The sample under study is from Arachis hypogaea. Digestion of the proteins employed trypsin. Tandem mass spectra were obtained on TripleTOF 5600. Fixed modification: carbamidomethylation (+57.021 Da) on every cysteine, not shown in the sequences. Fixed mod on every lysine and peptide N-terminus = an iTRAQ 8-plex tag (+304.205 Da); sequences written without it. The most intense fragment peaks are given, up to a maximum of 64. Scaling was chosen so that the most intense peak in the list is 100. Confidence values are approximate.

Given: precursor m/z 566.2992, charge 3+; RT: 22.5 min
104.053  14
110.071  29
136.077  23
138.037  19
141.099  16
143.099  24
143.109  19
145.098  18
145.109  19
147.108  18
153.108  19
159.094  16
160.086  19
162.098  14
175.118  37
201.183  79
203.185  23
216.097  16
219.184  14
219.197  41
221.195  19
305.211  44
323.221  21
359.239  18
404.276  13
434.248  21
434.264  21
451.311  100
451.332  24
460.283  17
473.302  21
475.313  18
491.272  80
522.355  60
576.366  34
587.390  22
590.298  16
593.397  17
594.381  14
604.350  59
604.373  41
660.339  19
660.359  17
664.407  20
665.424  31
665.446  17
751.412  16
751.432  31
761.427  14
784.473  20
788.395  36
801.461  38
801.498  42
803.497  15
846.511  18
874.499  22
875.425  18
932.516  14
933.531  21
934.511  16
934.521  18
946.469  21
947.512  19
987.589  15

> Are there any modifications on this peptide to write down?
No modifications to list.

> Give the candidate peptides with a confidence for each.
EGIFASGAADDAIR
Confidence in the match: very strong

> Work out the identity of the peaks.
175.118 y1 | 216.097 int. ASG | 305.211 cleaved tag | 359.239 y3 | 434.248 b1 | 491.272 b2 | 576.366 a3 | 604.350 b3 | 660.339 y6 | 751.432 b4 | 788.395 y8 | 875.425 y9 | 946.469 y10

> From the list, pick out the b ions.
b1, b2, b3 and b4.

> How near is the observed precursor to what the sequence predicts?
Using the theoretical m/z of 566.2984, one obtains an error of +1.4 ppm.

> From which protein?
Probable cytosolic iron-sulfur protein assembly protein CIAO1 homolog (Ahy_A06g028193, A0A445CQL3), residues 277 to 290; it is shared, with other genes numbering 1.

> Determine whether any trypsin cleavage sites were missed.
None present.